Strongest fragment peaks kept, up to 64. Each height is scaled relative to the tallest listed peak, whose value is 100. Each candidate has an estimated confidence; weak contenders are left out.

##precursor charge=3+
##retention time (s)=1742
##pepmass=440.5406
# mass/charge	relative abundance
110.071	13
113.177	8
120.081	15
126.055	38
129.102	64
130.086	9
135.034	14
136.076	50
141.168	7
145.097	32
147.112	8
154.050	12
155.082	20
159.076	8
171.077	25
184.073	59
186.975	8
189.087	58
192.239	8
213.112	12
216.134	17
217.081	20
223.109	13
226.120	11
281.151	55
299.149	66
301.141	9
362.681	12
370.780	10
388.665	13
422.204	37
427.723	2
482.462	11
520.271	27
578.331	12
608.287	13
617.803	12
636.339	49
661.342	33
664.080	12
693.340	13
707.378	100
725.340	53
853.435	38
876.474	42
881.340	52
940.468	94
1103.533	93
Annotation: F immonium at 120.081, Y immonium at 136.076, a2 at 189.087, b2 at 217.081, y5-CH4SO at 661.342, y5 at 725.340, y6 at 853.435, y7-CH4SO at 876.474, y7 at 940.468, y8 at 1103.533
Possible identities:
- SEYSKQM(+15.99)QRF	0.99
Elemental formula: C56H86N16O19S | Calculated mass: 1318.5976 Da | Matched intensity: 36% | Bonds covered: 4 of 9 | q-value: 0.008 | Measured neutral mass: 1318.600 Da | Stretches of unproven order: S1-E2, Q6-F10

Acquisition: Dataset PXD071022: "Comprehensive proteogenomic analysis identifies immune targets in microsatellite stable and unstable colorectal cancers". Sampled organism(s): Homo sapiens. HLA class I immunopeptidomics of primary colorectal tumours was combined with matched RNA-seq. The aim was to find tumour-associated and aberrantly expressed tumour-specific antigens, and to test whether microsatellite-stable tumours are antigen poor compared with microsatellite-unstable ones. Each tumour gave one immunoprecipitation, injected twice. No protease was used to prepare these peptides. The experiment used Orbitrap Ascend as its mass spectrometer.